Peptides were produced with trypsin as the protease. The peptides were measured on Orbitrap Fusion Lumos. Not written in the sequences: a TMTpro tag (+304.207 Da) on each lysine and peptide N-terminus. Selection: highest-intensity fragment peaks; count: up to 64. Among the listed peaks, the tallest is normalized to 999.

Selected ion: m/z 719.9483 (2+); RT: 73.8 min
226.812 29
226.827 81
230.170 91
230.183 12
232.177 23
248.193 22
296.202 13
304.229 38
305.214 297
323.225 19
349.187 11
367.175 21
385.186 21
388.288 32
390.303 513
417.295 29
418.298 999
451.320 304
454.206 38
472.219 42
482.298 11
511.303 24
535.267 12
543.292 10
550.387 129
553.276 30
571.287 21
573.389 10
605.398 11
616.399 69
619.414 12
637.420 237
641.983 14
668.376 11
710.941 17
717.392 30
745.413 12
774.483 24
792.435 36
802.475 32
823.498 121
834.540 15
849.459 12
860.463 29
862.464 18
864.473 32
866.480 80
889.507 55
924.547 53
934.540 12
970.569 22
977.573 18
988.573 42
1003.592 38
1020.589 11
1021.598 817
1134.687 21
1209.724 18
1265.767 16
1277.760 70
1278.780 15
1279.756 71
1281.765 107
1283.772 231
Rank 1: IPTWSVK (99%)
PTMs: only the fixed ones; Theoretical neutral mass: 1437.8841 Da; Error: -1.4 ppm; Matched intensity: 74%; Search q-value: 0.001; Order not shown by the fragments: none
Annotation:
- 418.298: b1
- 1021.598: y6
- 390.303: a1
- 451.320: y1
- 305.214: whole tag
- 637.420: y3
- 550.387: y2
- 823.498: y4
- 616.399: b3
- 889.507: b5
- 924.547: y5
- 988.573: b6
- 472.219: int. PTWS
- 1003.592: y6-H2O
- 802.475: b4
- 511.303: y6++
- 774.483: a4
- 970.569: b6-H2O
- 385.186: int. PTW
- 571.287: int. PTWSV
- 367.175: int. PTW-H2O
- 710.941: precursor-H2O++
- 619.414: y3-H2O